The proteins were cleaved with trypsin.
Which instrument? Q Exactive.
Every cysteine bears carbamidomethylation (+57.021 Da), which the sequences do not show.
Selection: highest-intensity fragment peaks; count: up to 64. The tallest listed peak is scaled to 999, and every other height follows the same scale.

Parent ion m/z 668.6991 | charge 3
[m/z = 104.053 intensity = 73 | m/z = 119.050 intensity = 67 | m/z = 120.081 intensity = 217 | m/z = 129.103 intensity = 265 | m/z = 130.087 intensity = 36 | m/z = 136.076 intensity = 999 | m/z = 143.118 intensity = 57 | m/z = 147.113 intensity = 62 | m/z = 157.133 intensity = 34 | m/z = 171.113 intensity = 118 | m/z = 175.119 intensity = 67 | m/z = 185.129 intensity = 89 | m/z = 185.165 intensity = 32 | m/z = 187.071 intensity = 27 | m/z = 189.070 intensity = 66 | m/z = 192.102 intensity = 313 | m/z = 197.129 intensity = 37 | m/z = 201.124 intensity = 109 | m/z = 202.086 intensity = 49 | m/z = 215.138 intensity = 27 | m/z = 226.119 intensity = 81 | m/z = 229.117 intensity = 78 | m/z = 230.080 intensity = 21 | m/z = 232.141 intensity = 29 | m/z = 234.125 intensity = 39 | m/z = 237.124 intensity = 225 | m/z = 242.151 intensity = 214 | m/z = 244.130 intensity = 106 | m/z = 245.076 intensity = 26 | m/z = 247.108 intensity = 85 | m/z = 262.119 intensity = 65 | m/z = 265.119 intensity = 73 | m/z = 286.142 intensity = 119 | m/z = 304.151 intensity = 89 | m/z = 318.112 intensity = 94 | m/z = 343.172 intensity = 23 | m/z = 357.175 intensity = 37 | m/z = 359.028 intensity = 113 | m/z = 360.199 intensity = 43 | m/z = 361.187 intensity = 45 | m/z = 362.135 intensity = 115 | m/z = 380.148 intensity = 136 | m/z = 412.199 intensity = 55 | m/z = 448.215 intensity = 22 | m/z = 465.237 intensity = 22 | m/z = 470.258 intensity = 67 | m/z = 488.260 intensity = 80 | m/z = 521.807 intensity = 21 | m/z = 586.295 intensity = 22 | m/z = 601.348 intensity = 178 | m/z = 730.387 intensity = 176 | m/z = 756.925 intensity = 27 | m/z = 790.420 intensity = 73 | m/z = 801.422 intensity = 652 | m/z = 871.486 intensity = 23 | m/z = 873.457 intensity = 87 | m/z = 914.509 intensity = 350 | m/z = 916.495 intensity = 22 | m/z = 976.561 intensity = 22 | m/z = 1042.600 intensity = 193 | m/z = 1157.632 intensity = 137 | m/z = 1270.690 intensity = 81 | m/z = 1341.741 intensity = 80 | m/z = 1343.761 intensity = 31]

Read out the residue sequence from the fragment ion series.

Converting the precursor at m/z 668.6991 (3+) to neutral mass gives 2003.075 Da.

Take water plus a proton (19.018) as the start and read the y series from the C-terminus:
y1 175.119: +156.101 = R
y2 232.141: +57.022 = G
y3 360.199: +128.058 = Q
y4 488.260: +128.061 = Q
y5 601.348: +113.088 = L/I
y6 730.387: +129.039 = E
y7 801.422: +71.035 = A
y8 914.509: +113.087 = L/I
y9 1042.600: +128.091 = K
y10 1157.632: +115.032 = D
y12 1341.741: +184.109 = a gap that fits A + L/I (order open)
Interval from the last y ion to the full peptide (MH+): 662.34 = a gap, not read here

Here is the b series, read from the N-terminus and starting from a proton (1.007):
b2 265.119: +264.112 = a gap that fits T + Y (order open)
b3 380.148: +115.029 = D

b 380.148 plus y 1341.741 differs from the neutral mass plus two protons by 283.20 = a gap, not read here

What the steps support is <gap 264.112>D<gap 283.20><gap 184.109>DKLAELQQGR; they leave the rest open. Any L could be I.

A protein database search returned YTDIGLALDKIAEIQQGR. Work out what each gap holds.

- YT: calculated 264.111, observed 264.112
- IGL: calculated 283.190, observed 283.20
- AL: calculated 184.121, observed 184.109
Total: 2003.069 Da calculated, 2003.075 Da from the precursor.

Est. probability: 99%
Assigned peaks:
136.076  imm. Y
143.118  internal IG-CO
157.133  internal LA-CO
171.113  internal IG
175.119  y1
185.129  internal LA
201.124  internal DI-CO
229.117  internal DI
232.141  y2
237.124  a2
242.151  internal IQ
244.130  internal DK
247.108  b2-H2O
265.119  b2
286.142  internal DIG
343.172  y3-NH3
360.199  y3
362.135  b3-H2O
380.148  b3
488.260  y4
521.807  y9^2
601.348  y5
730.387  y6
801.422  y7
914.509  y8
1042.600  y9
1157.632  y10
1341.741  y12